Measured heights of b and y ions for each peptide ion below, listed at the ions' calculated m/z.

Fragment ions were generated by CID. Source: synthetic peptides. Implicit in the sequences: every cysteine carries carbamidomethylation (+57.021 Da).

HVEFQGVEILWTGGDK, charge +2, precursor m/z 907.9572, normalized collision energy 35
- 319.161 | 20 y3
- 366.177 | 60 b3
- 376.183 | 100 y4
- 477.230 | 270 y5
- 513.246 | 100 b4
- 641.304 | 270 b5
- 663.310 | 510 y6
- 698.326 | 90 b6
- 725.372 | 20 y13++
- 776.394 | 410 y7
- 777.391 | 160 b14++
- 797.394 | 290 b7
- 839.428 | 30 y15++
- 889.478 | 240 y8
- 926.437 | 170 b8
- 1018.520 | 430 y9
- 1039.521 | 330 b9
- 1117.589 | 120 y10
- 1152.605 | 460 b10
- 1174.610 | 730 y11
- 1302.669 | 220 y12
- 1338.684 | 270 b11
- 1439.732 | 100 b12
- 1449.737 | 400 y13
- 1496.753 | 20 b13
- 1553.775 | 10 b14
- 1578.780 | 1000 y14
- 1668.802 | 80 b15
- 1677.848 | 90 y15

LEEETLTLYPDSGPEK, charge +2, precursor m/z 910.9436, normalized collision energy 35
- 372.177 | 10 b3
- 430.230 | 20 y4
- 501.219 | 20 b4
- 517.262 | 60 y5
- 602.267 | 30 b5
- 632.289 | 10 y6
- 715.351 | 110 b6
- 729.341 | 680 y7
- 789.880 | 20 y14++
- 816.399 | 90 b7
- 892.405 | 1000 y8
- 929.483 | 120 b8
- 1005.489 | 240 y9
- 1092.546 | 190 b9
- 1106.536 | 420 y10
- 1219.620 | 70 y11
- 1304.626 | 10 b11
- 1320.668 | 50 y12
- 1449.711 | 10 y13
- 1674.775 | 10 b15

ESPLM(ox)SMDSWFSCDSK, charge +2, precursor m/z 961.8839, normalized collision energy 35
- 349.172 | 10 y3
- 509.202 | 40 y4
- 574.254 | 20 b5
- 596.234 | 190 y5
- 743.303 | 170 y6
- 748.778 | 40 y12++
- 792.327 | 20 b7
- 853.847 | 1000 y14++
- 897.363 | 80 y15++
- 907.354 | 40 b8
- 929.382 | 140 y7
- 994.386 | 10 b9
- 1016.414 | 130 y8
- 1131.441 | 170 y9
- 1180.465 | 30 b10
- 1262.482 | 60 y10
- 1327.533 | 50 b11
- 1349.514 | 210 y11
- 1414.565 | 10 b12
- 1496.549 | 60 y12
- 1689.623 | 30 b14

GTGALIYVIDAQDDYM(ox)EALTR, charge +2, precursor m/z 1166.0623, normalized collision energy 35
- 389.251 | 60 y3
- 400.219 | 30 b5
- 460.288 | 50 y4
- 513.303 | 50 b6
- 589.330 | 70 y5
- 676.366 | 50 b7
- 736.366 | 80 y6
- 775.435 | 140 b8
- 778.849 | 10 y13++
- 828.383 | 20 y14++
- 888.519 | 140 b9
- 899.429 | 140 y7
- 909.914 | 30 y15++
- 966.456 | 30 y16++
- 1003.546 | 170 b10
- 1014.456 | 220 y8
- 1022.998 | 20 y17++
- 1074.583 | 150 b11
- 1087.028 | 30 y19++
- 1129.483 | 540 y9
- 1137.552 | 20 y20++
- 1202.642 | 100 b12
- 1257.542 | 510 y10
- 1317.668 | 80 b13
- 1328.579 | 510 y11
- 1432.695 | 50 b14
- 1443.606 | 1000 y12
- 1556.690 | 690 y13
- 1595.759 | 30 b15
- 1655.758 | 320 y14
- 1742.794 | 30 b16
- 1818.821 | 360 y15
- 1871.837 | 30 b17
- 1931.906 | 50 y16
- 1942.874 | 50 b18

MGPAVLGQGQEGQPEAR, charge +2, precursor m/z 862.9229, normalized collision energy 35
- 246.156 | 50 y2
- 286.122 | 20 b3
- 357.159 | 50 b4
- 456.228 | 160 b5
- 472.251 | 810 y4
- 569.312 | 260 b6
- 600.310 | 60 y5
- 626.333 | 40 b7
- 657.331 | 240 y6
- 684.847 | 30 y13++
- 754.392 | 120 b8
- 768.892 | 410 y15++
- 786.374 | 160 y7
- 797.403 | 50 y16++
- 811.413 | 20 b9
- 914.433 | 90 y8
- 939.472 | 80 b10
- 971.454 | 420 y9
- 1068.514 | 150 b11
- 1099.513 | 140 y10
- 1125.536 | 50 b12
- 1156.534 | 1000 y11
- 1253.594 | 810 b13
- 1269.618 | 730 y12
- 1368.687 | 90 y13
- 1479.690 | 70 b15
- 1550.727 | 60 b16

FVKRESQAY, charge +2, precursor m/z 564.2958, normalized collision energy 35
- 182.081 | 167 y1
- 247.144 | 308 b2
- 253.118 | 64 y2
- 374.211 | 51 b6++
- 381.177 | 26 y3
- 438.240 | 346 b7++
- 441.227 | 680 y7++
- 468.209 | 51 y4
- 473.759 | 1000 b8++
- 490.762 | 167 y8++
- 531.340 | 128 b4
- 660.383 | 205 b5
- 747.415 | 115 b6
- 753.353 | 244 y6
- 875.473 | 321 b7
- 881.448 | 346 y7
- 946.510 | 64 b8

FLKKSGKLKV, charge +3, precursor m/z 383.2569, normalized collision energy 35
- 118.086 | 40 y1
- 244.184 | 20 y4++
- 246.181 | 40 y2
- 259.178 | 40 b4++
- 261.160 | 130 b2
- 272.694 | 40 y5++
- 302.694 | 50 b5++
- 316.211 | 130 y6++
- 331.205 | 20 b6++
- 359.265 | 90 y3
- 389.255 | 30 b3
- 395.253 | 110 b7++
- 444.305 | 1000 y8++
- 451.795 | 140 b8++
- 487.360 | 80 y4
- 500.848 | 420 y9++
- 515.842 | 770 b9++
- 517.350 | 140 b4
- 544.382 | 60 y5
- 631.414 | 110 y6
- 661.403 | 30 b6
- 759.509 | 110 y7
- 789.498 | 30 b7
- 902.582 | 40 b8

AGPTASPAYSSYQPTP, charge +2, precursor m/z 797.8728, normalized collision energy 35
- 314.171 | 250 y3
- 327.166 | 30 b4
- 398.203 | 110 b5
- 442.230 | 80 y4
- 485.235 | 260 b6
- 605.293 | 20 y5
- 653.325 | 90 b8
- 692.325 | 110 y6
- 779.357 | 580 y7
- 816.389 | 390 b9
- 903.421 | 170 b10
- 942.420 | 80 y8
- 990.453 | 50 b11
- 1110.510 | 400 y10
- 1153.516 | 200 b12
- 1197.542 | 170 y11
- 1268.579 | 20 y12
- 1281.575 | 1000 b13
- 1479.675 | 310 b15

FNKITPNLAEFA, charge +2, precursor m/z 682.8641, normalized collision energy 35
- 237.123 | 140 y2
- 262.119 | 30 b2
- 366.166 | 30 y3
- 390.214 | 90 b3
- 437.203 | 70 y4
- 464.766 | 10 b8++
- 500.285 | 30 b9++
- 503.298 | 240 b4
- 550.287 | 50 y5
- 552.308 | 20 y10++
- 564.806 | 200 b10++
- 604.345 | 870 b5
- 609.330 | 30 y11++
- 638.340 | 410 b11++
- 664.330 | 150 y6
- 701.398 | 20 b6
- 761.383 | 1000 y7
- 815.441 | 50 b7
- 862.430 | 350 y8
- 928.525 | 250 b8
- 975.515 | 70 y9
- 999.562 | 170 b9
- 1103.609 | 50 y10
- 1128.605 | 410 b10

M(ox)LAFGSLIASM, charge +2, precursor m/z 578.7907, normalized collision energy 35
- 237.090 | 660 y2
- 261.127 | 170 b2
- 308.127 | 470 y3
- 332.164 | 350 b3
- 421.212 | 280 y4
- 479.232 | 190 b4
- 534.296 | 370 y5
- 536.254 | 130 b5
- 621.328 | 40 y6
- 623.286 | 180 b6
- 678.349 | 160 y7
- 736.370 | 300 b7
- 825.417 | 680 y8
- 849.454 | 1000 b8
- 896.455 | 30 y9
- 920.491 | 920 b9
- 1007.523 | 480 b10
- 1009.539 | 10 y10

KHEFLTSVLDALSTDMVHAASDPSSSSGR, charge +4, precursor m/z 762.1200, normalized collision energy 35
- 266.161 | 20 b2
- 319.172 | 10 y3
- 339.164 | 140 y7++
- 378.706 | 20 b6++
- 390.877 | 10 b10+++
- 395.204 | 20 b3
- 396.678 | 20 y8++
- 406.204 | 40 y4
- 414.556 | 20 b11+++
- 419.865 | 10 y13+++
- 422.222 | 10 b7++
- 440.194 | 20 y9++
- 452.250 | 30 b12+++
- 463.546 | 30 y14+++
- 471.756 | 90 b8++
- 481.261 | 10 b13+++
- 493.237 | 50 y5
- 501.888 | 20 y15+++
- 511.231 | 10 y11++
- 514.944 | 30 b14+++
- 528.298 | 150 b9++
- 535.570 | 10 y16+++
- 542.272 | 20 b4
- 553.286 | 20 b15+++
- 564.581 | 40 y17+++
- 580.269 | 120 y6
- 585.811 | 250 b10++
- 596.966 | 40 b16+++
- 602.276 | 40 y18+++
- 621.330 | 400 b11++
- 625.955 | 30 y19+++
- 629.295 | 70 y13++
- 629.989 | 50 b17+++
- 655.356 | 70 b5
- 664.297 | 100 y20+++
- 675.675 | 40 b18+++
- 677.321 | 970 y7
- 694.815 | 100 y14++
- 699.354 | 60 b19+++
- 701.992 | 80 y21+++
- 721.388 | 400 b13++
- 723.033 | 170 b20+++
- 735.015 | 90 y22+++
- 752.328 | 290 y15++
- 756.404 | 10 b6
- 771.912 | 20 b14++
- 790.386 | 110 b22+++
- 792.348 | 70 y8
- 797.708 | 20 y24+++
- 802.852 | 380 y16++
- 822.737 | 40 b23+++
- 829.425 | 250 b15++
- 835.403 | 60 y25+++
- 843.436 | 60 b7
- 846.368 | 1000 y17++
- 851.748 | 30 b24+++
- 879.380 | 130 y9
- 880.759 | 60 b25+++
- 884.425 | 70 y26+++
- 894.945 | 130 b16++
- 902.910 | 390 y18++
- 909.769 | 60 b26+++
- 927.440 | 30 y27+++
- 938.429 | 180 y19++
- 942.504 | 120 b8
- 944.480 | 140 b17++
- 950.417 | 60 y10
- 957.787 | 40 b28+++
- 973.126 | 40 y28+++
- 995.942 | 320 y20++
- 1013.009 | 40 b18++
- 1021.454 | 50 y11
- 1048.528 | 60 b19++
- 1052.484 | 130 y21++
- 1055.588 | 30 b9
- 1084.046 | 50 b20++
- 1102.018 | 10 y22++
- 1127.562 | 40 b21++
- 1158.513 | 20 y12
- 1170.615 | 30 b10
- 1185.076 | 190 b22++
- 1241.652 | 30 b11